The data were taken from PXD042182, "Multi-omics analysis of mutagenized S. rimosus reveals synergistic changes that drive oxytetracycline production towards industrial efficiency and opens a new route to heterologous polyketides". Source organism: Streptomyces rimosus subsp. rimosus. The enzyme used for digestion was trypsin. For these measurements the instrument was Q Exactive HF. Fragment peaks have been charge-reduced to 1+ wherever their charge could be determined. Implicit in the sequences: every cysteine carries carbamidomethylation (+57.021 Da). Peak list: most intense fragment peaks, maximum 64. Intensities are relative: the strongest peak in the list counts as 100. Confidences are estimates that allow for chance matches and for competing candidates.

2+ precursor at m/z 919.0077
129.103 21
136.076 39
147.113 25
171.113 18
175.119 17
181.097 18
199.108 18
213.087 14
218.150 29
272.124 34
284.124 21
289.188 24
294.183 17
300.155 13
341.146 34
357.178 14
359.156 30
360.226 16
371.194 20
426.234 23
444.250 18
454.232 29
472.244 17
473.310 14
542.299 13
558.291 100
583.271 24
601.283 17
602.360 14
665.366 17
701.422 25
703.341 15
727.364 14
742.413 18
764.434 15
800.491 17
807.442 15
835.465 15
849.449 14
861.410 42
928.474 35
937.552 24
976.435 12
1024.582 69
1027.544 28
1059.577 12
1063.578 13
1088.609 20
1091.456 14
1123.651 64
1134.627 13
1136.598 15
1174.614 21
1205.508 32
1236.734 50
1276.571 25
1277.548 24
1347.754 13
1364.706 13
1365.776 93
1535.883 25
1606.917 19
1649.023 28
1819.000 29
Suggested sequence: ETAGIEIVSHVVELAAAK - 0.99
PTMs: none | Monoisotopic mass: 1835.9993 Da | Error: +0.9 ppm | Share of listed intensity explained: 50% | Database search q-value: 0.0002 | Source protein: Chorismate synthase (aroC, A0ABY3ZBI2) | Protein positions: 159-176 | Protein's organism: Streptomyces rimosus | Order taken from the database: E1-T2, V12-E13
Peak annotations: 129.103 = y1-H2O | 147.113 = y1 | 171.113 = internal GI | 213.087 = b2-H2O | 218.150 = y2 | 284.124 = b3-H2O | 289.188 = y3 | 300.155 = internal GIE | 341.146 = b4-H2O | 359.156 = b4 | 360.226 = y4 | 371.194 = internal AGIE | 444.250 = a5 | 454.232 = b5-H2O | 472.244 = b5 | 473.310 = y5 | 583.271 = b6-H2O | 601.283 = b6 | 701.422 = y7 | 800.491 = y8 | 937.552 = y9 | 1024.582 = y10 | 1123.651 = y11 | 1136.598 = b11 | 1236.734 = y12 | 1364.706 = b13 | 1365.776 = y13 | 1535.883 = y15 | 1606.917 = y16